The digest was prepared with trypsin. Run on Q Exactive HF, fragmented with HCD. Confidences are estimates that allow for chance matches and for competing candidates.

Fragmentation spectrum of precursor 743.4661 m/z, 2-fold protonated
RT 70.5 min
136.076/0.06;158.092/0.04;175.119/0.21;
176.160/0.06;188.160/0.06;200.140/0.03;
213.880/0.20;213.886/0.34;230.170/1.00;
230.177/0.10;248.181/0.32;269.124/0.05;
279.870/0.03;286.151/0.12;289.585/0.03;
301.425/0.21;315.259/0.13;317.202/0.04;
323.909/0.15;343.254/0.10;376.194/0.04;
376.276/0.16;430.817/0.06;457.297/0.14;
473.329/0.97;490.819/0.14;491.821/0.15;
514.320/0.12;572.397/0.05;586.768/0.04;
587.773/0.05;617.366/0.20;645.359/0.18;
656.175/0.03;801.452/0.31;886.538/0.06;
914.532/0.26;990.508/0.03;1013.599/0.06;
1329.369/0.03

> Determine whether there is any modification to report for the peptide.
Yes, modified as follows: a TMT 6/10/11-plex tag on the N-terminus and a TMT 6/10/11-plex tag on K10.

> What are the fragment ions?
y(1) = 376.276, y(2) = 473.329, y(3) = 572.397, b(1) = 343.254, b(2) = 457.297, b(3) = 514.320, b(4) = 645.359, b(6) = 801.452, b(7) = 914.532, b(8) = 1013.599, a(1) = 315.259, a(4) = 617.366, a(7) = 886.538, whole tag = 230.170

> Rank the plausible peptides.
[+229.1629]-INGMVGLVPK[+229.1629] - secure, 99%

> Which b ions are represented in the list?
b1, b2, b3, b4, b6, b7 and b8.

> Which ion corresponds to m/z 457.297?
m/z: 457.297 | Ion: b(2) | Description: the first 2 residues (IN), charge 1+

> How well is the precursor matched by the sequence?
Computed m/z 743.4650, giving +1.5 ppm error.

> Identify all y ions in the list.
y1, y2 and y3.